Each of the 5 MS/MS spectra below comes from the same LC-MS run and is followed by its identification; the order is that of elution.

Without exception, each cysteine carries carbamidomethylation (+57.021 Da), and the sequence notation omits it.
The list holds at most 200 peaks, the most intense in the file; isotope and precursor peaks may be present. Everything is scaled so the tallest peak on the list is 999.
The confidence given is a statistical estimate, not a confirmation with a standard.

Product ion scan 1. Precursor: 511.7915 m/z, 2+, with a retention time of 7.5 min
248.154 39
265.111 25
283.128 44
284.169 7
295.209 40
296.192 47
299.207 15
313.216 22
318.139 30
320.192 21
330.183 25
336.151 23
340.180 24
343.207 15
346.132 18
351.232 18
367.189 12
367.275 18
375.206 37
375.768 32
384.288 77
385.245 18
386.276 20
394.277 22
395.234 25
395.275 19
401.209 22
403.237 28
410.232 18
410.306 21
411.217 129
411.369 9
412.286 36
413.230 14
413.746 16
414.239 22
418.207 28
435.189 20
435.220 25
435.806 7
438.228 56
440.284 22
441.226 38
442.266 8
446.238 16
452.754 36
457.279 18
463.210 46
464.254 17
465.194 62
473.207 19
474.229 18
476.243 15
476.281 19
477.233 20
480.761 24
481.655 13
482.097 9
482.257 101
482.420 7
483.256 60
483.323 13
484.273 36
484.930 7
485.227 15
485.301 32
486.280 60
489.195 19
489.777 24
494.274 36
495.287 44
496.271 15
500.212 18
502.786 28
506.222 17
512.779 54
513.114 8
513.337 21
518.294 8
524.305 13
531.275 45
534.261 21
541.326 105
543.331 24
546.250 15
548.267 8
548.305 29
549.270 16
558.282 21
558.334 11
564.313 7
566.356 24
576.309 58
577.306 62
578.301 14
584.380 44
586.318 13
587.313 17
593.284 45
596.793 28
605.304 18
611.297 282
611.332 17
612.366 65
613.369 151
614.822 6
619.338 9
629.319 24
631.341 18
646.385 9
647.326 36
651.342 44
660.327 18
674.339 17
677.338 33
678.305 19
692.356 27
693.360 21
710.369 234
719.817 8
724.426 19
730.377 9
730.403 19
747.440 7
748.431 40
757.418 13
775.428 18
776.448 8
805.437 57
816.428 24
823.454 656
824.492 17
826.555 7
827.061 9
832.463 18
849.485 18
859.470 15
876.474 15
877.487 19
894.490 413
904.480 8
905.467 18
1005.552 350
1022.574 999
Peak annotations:
y2 +TK 248.15
y3 +Y 411.22
y4 +A 482.26
y5 +E 611.30
y6 +V 710.37
y7 +L 823.45
y8 +A 894.49
b3 +KAL 313.22
b4 +V 412.29
b5 +E 541.33
b6 +A 612.37
b7 +Y 775.43
b8 +T 876.47
y4-H2O 464.25
y5-H2O 593.28
y6-H2O 692.36
y7-H2O 805.44
b3-H2O 295.21
b3-NH3 296.19
b4-H2O 394.28
b5-NH3 524.31
b7-H2O 757.42
a5 513.34
precursor-H2O++ 502.79
precursor 1022.57
AYT-H2O internal 318.14
AYT internal 336.15
EAYT internal 465.19
y4 M+1 483.26
y6-H2O M+1 693.36
Ranking:
  KALVEAYTK [firm]

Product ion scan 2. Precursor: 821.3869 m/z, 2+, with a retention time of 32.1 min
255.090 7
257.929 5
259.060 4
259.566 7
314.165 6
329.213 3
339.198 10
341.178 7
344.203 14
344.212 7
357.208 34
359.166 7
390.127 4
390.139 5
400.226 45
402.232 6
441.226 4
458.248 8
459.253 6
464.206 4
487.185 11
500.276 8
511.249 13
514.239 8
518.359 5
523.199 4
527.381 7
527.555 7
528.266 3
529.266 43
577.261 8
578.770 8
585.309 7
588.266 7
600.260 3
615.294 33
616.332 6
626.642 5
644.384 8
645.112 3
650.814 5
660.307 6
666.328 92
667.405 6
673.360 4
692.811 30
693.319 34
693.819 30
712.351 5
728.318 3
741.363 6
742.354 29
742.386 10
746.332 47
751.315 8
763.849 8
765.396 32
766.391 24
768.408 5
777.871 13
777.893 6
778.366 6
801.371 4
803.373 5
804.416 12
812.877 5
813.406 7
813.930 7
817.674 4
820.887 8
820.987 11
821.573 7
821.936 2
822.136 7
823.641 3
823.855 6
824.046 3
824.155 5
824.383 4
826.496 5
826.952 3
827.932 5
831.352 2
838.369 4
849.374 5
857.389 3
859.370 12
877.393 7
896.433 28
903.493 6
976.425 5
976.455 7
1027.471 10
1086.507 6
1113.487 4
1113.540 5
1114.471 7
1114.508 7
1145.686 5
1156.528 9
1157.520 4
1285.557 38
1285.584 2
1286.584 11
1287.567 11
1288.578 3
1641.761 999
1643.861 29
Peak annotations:
y4 400.23
y5 +E 529.27
y6 +H 666.33
y7 +V 765.40
y8 +M 896.43
y9 +M 1027.47
y9++ 514.24
y10 +E 1156.53
y11 +E 1285.56
y12++ +V 692.81
y13++ +V 742.35
y14++ +A 777.87
b4 357.21
b6 +EE 615.29
b7 +M 746.33
b10 +MVH 1113.49
b4-H2O 339.20
b7-H2O 728.32
b8-H2O 859.37
precursor-NH3++ 812.88
precursor 1641.76
EEM internal 390.13
y12++ M+1 693.32
y12++ M+2 693.82
y14++ M+1 778.37
Ranking:
  SAVVEEMMVHEGPAR [firm]

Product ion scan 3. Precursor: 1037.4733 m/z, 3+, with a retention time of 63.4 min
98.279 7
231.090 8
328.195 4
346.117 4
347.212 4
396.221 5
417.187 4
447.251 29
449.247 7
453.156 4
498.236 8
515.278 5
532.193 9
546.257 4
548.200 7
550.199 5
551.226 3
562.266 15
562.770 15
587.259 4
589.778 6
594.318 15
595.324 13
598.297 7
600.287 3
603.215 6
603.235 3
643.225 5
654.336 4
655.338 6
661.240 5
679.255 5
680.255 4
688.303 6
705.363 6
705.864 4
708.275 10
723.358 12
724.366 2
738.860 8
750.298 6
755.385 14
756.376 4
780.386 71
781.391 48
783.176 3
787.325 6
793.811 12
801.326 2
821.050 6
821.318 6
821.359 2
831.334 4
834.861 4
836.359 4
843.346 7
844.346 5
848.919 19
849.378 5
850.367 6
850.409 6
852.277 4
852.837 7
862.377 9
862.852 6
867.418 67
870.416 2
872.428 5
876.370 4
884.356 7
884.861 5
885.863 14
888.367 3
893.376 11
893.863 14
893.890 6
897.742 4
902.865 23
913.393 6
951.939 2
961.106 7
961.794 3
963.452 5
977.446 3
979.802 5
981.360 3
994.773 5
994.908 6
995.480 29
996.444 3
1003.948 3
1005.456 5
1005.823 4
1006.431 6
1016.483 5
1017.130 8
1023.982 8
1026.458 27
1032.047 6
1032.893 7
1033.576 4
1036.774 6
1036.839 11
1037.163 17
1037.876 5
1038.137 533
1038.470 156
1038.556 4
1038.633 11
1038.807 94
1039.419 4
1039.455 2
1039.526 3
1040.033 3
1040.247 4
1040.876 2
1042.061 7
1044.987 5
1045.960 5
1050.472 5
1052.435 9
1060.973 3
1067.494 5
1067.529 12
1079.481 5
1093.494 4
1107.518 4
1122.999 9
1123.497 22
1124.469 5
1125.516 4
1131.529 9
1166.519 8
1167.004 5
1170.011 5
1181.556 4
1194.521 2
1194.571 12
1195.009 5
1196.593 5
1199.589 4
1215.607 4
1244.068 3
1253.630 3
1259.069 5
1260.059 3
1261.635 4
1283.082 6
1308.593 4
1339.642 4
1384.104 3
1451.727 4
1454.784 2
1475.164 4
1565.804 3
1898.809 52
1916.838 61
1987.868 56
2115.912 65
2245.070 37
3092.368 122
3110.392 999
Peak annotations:
y4 447.25
y5 +F 594.32
y6 +E 723.36
y7 +G 780.39
y8 +S 867.42
y9 +Q 995.48
y9++ 498.24
y10++ +Q 562.27
y11 +A 1194.57
y12++ +L 654.34
y14++ +TT 755.39
y20++ 1131.53
b6 679.26
b7 +A 750.30
b13++ 708.28
b14++ +W 801.33
b17 +TTL 1916.84
b18 +A 1987.87
b19 +Q 2115.91
b22++ +QSG 1194.52
y3-H2O 328.20
y6-H2O 705.36
y9-H2O 977.45
y20-NH3++ 1123.00
b5-H2O 532.19
b6-H2O 661.24
b8-H2O 831.33
b15-NH3++ 843.35
b16-H2O++ 893.38
b16-NH3++ 893.86
b17-H2O 1898.81
precursor 3110.39
y10++ M+1 562.77
b6 M+1 680.26
y6 M+1 724.37
y7 M+1 781.39
y20-NH3++ M+1 1123.50
Ranking:
  TEGFDEAVEAHDNWTTLAQQSGEFTQAK [good]

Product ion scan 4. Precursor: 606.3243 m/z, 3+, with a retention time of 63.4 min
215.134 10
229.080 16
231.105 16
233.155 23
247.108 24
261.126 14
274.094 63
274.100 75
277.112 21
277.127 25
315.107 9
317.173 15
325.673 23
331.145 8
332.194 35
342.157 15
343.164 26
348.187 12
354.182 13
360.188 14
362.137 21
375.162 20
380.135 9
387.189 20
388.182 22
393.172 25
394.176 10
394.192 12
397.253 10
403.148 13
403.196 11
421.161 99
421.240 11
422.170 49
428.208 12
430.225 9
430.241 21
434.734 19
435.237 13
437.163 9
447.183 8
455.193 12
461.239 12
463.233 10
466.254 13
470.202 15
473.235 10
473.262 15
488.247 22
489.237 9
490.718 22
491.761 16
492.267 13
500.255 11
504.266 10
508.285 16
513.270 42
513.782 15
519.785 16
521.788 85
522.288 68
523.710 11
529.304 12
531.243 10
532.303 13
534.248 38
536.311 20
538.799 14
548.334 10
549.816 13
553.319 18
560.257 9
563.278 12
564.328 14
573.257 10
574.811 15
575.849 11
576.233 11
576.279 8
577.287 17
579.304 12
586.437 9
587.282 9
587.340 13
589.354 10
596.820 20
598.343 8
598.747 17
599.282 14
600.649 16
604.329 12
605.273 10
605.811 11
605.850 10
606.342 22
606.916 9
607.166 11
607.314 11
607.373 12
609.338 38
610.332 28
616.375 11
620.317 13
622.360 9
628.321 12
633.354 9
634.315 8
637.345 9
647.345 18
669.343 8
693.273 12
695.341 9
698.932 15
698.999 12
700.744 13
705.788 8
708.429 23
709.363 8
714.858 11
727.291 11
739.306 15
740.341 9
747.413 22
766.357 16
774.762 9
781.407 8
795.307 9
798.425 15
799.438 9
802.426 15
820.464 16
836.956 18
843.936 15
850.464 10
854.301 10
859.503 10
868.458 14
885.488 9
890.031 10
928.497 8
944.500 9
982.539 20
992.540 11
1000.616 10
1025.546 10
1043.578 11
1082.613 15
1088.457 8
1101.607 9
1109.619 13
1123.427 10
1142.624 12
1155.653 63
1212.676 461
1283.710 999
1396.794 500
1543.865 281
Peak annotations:
y8++ 473.26
y9++ +P 521.79
y10 +L 1155.65
y11 +G 1212.68
y12 +A 1283.71
y13 +L 1396.79
y14 +F 1543.87
y15++ +E 836.96
b3 +SGE 274.10
b5 +FL 534.25
y8-NH3 928.50
y9-NH3 1025.55
y9-NH3++ 513.27
y12-H2O++ 633.35
b6-H2O 587.28
precursor-NH3+++ 600.65
FLA internal 332.19
y9++ M+1 522.29
Ranking:
  SGEFLAGLPEGRPLFAR [firm]

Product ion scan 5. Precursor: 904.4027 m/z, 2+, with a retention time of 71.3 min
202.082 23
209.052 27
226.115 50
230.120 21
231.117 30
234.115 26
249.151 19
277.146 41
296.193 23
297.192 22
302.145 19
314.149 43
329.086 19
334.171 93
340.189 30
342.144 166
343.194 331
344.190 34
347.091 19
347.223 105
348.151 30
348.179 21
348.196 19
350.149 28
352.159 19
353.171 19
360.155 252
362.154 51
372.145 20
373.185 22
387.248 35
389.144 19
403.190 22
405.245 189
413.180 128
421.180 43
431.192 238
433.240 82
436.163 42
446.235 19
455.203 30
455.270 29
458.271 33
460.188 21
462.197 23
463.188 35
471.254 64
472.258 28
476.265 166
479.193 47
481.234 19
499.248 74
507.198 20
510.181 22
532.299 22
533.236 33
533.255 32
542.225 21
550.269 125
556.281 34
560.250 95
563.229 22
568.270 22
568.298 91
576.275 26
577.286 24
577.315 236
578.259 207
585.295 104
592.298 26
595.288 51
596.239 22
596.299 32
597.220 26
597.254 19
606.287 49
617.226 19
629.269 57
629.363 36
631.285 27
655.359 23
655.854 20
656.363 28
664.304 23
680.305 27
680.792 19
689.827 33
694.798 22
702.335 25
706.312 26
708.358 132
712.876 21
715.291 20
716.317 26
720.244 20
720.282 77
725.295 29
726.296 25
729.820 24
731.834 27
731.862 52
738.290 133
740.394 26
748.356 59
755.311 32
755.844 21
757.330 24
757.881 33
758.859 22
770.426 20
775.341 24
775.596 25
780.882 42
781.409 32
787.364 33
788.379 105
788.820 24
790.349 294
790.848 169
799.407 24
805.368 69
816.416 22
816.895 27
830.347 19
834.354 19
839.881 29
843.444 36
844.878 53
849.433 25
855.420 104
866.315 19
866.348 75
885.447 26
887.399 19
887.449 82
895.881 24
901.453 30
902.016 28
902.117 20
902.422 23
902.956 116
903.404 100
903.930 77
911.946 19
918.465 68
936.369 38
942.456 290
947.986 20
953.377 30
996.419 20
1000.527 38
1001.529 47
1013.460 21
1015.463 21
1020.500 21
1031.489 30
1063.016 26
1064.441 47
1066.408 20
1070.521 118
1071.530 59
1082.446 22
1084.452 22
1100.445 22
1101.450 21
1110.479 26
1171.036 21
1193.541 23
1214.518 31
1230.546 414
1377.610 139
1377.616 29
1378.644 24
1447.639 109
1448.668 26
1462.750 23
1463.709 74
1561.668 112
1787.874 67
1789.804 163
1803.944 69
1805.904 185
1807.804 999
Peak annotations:
y3 +LSK 347.22
y4 +E 476.27
y5 +T 577.32
y6 +M 708.36
y7 +F 855.42
y8 +S 942.46
y9 +Q 1070.52
y10 +C 1230.55
y11 +F 1377.62
y12 +A 1448.67
y13++ +M 790.35
y14++ +V 839.88
b3 +EVM 360.16
b4 +A 431.19
b5 +F 578.26
b6 +C 738.29
b7 +Q 866.35
b8 +S 953.38
b9 +F 1100.45
y11-H2O++ 680.31
y11-NH3++ 680.79
y12-NH3++ 716.32
y13-H2O 1561.67
b3-H2O 342.14
b4-H2O 413.18
b5-H2O 560.25
b6-H2O 720.28
b8-NH3 936.37
b9-H2O 1082.45
a5 550.27
precursor-NH3++ 895.88
precursor 1807.80
VM internal 231.12
MAF internal 350.15
FCQ internal 436.16
AFCQ internal 507.20
MAFC internal 510.18
y13++ M+1 790.85
y9 M+1 1071.53
b9 M+1 1101.45
Ranking:
  EVMAFCQSFMTELSK [firm]

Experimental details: The proteins had been digested by trypsin.